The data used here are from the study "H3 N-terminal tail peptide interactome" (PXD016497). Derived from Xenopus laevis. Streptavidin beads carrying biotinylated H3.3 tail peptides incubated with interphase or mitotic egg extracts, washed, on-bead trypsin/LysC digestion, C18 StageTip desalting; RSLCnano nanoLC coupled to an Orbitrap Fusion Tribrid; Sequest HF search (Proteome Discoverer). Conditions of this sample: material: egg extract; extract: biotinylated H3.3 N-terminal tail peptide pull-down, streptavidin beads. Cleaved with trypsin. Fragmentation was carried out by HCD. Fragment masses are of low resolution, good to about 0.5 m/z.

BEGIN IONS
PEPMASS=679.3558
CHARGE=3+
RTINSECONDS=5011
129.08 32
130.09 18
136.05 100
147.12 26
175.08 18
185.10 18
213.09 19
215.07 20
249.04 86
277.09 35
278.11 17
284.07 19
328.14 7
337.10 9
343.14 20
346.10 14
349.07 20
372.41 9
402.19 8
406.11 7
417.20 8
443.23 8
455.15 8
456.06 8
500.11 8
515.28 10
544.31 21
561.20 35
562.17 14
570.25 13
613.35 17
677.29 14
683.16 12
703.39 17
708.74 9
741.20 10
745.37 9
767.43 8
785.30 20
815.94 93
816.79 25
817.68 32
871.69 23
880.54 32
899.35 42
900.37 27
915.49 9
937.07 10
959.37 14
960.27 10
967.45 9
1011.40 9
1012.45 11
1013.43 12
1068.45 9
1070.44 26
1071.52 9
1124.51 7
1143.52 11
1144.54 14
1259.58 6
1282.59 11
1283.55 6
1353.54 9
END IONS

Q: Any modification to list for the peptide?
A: Nope.

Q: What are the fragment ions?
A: {"129.08": "y1-18", "136.05": "imm. Y", "147.12": "y1", "175.08": "y3^2+", "249.04": "a2", "277.09": "b2", "349.07": "y3", "406.11": "b3", "544.31": "y14^3+ or y5-17", "561.20": "y5", "562.17": "y5 isotope", "703.39": "y12^2+", "745.37": "y7", "767.43": "y13^2+", "815.94": "y14^2+", "880.54": "y15^2+"}

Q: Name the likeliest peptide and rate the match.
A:
#1 YLEPQYIDRIALPDAMK (99%)

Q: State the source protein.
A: MGC82249 protein (dctn3.S, Q6NTT9), residues 63 to 79; number of other genes with the same peptide: 3.

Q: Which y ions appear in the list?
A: y1, y3, y5, y7, y12, y13, y14 and y15.

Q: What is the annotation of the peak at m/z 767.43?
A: m/z 767.43 is identified as y13^2+, representing the last 13 residues (QYIDRIALPDAMK), charge 2+.

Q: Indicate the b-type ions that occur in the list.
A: b2 and b3.